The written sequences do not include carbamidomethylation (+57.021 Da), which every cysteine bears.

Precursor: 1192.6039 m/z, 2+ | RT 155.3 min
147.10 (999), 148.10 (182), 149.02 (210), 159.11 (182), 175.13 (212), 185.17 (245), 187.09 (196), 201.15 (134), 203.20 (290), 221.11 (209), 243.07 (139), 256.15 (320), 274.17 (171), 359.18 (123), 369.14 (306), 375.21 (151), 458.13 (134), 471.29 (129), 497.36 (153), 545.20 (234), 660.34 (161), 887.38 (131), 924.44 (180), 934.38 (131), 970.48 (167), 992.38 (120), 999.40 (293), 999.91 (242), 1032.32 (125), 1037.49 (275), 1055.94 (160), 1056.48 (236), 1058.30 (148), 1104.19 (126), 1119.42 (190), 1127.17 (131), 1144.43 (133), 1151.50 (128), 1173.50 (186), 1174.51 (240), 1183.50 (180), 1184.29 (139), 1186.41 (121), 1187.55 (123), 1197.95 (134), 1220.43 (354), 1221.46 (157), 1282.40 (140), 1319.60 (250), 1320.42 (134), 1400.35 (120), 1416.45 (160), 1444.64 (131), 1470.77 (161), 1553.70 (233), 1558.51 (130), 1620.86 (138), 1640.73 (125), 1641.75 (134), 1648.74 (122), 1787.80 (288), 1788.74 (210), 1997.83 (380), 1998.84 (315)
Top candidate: SVSLPIFSSFVTSQDEN(deam)AVSLR
Confidence in the match: near certain
Other candidates: -
PTMs: deamidation on N17
Precursor error: +1.1 ppm
Bond coverage: 14 of 21
Protein's organism: Mus musculus
Labelled peaks:
- 159.11: a2
- 175.13: y1
- 187.09: b2
- 256.15: b3-H2O
- 274.17: b3
- 359.18: a4
- 369.14: b4-H2O
- 375.21: y3
- 545.20: y5
- 660.34: y6
- 887.38: y8-NH3
- 999.40: y18^2
- 1032.32: y9
- 1037.49: a10
- 1055.94: y19^2
- 1119.42: y10
- 1183.50: p-H2O^2
- 1220.43: y11
- 1221.46: y11 isotope
- 1319.60: y12
- 1320.42: y12 isotope
- 1553.70: y14
- 1640.73: y15
- 1641.75: y15 isotope
- 1787.80: y16
- 1788.74: y16 isotope
- 1997.83: y18
- 1998.84: y18 isotope

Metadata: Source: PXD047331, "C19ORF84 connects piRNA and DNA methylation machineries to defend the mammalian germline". Taxon: Mus musculus. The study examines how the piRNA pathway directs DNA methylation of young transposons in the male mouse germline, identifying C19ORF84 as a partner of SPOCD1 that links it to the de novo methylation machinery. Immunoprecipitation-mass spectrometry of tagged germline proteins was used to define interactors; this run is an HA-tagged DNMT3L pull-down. The peptides result from digestion with trypsin. Spectra from Orbitrap Fusion Lumos, fragmentation method HCD. Fragment tolerance: 0.5 m/z.